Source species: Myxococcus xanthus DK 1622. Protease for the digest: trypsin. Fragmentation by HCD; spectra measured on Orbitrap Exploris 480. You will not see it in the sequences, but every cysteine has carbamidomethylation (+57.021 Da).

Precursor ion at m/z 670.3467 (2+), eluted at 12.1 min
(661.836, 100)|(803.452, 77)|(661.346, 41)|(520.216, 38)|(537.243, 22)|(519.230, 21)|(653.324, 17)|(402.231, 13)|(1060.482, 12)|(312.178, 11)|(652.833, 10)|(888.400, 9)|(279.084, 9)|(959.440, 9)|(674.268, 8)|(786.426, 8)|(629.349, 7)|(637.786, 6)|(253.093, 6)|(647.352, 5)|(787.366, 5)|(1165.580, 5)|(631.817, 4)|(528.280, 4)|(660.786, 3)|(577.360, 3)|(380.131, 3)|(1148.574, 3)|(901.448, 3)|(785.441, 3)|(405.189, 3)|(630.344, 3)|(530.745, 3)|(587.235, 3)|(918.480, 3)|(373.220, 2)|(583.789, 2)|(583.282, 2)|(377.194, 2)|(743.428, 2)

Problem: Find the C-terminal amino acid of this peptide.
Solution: Arginine (R)

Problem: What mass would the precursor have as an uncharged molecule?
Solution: 1338.679 Da [(m/z − 1.00728) × 2].

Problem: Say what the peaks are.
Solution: 577.360 -> y4+, 803.452 -> y6+, 402.231 -> y6++, 918.480 -> y7+, 528.280 -> y8++, 537.243 -> b5+, 1165.580 -> b10+, 785.441 -> y6-H2O+, 786.426 -> y6-NH3+, 901.448 -> y7-NH3+, 405.189 -> b4-NH3+, 519.230 -> b5-H2O+, 520.216 -> b5-NH3+, 661.346 -> prec-H2O++, 661.836 -> prec-NH3++, 253.093 -> int. HD

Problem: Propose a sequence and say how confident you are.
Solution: QGVHDPEFVRR (99%)
Probably mixed in: M[Oxidation]MTATLSCDHR (2+), giving 279.084 -> b2+, 312.178 -> y2+, 380.131 -> b3+, 587.235 -> y4+, 674.268 -> y5+, 888.400 -> y7+, 959.440 -> y8+, 1060.482 -> y9+